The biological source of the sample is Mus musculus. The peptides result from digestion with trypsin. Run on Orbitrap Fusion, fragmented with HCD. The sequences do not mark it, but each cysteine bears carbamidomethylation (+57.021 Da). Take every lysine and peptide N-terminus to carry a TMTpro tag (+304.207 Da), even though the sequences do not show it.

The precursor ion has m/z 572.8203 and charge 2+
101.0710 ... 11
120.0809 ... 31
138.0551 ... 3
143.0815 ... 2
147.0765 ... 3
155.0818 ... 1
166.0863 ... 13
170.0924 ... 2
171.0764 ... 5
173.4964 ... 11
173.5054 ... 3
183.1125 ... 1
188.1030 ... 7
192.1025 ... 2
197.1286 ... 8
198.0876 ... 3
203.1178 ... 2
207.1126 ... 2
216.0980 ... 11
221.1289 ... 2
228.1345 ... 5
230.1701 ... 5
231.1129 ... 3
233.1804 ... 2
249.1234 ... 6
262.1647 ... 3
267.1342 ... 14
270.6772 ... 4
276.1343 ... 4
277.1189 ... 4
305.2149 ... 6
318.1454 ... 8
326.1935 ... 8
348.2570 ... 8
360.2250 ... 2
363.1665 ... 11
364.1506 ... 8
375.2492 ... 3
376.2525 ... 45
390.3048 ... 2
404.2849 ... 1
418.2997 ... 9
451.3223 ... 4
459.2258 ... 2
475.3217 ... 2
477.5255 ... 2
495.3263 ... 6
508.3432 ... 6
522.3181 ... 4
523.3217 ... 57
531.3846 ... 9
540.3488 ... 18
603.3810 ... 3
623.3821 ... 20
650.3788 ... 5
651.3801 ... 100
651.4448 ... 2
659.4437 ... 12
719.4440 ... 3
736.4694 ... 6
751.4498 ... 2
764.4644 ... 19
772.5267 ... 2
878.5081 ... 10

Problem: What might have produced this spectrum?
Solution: AFQINTF
Assignment confidence: confident
Close rivals: n/a

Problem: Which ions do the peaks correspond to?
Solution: 101.07 = imm(Q), 120.08 = imm(F), 166.09 = y1, 188.10 = internal NT-CO, 198.09 = internal NT-H2O, 216.10 = internal NT, 228.13 = internal IN, 249.12 = y2-H2O, 267.13 = y2, 276.13 = internal FQ, 305.21 = cleaved tag, 348.26 = a1, 363.17 = y3-H2O, 364.15 = y3-NH3, 376.25 = b1, 495.33 = a2, 523.32 = b2, 623.38 = a3, 651.38 = b3, 736.47 = a4, 764.46 = b4, 878.51 = b5

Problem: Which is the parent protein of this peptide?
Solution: Lysosome-associated membrane glycoprotein 2 (Lamp2, P17047), residues 347 to 353.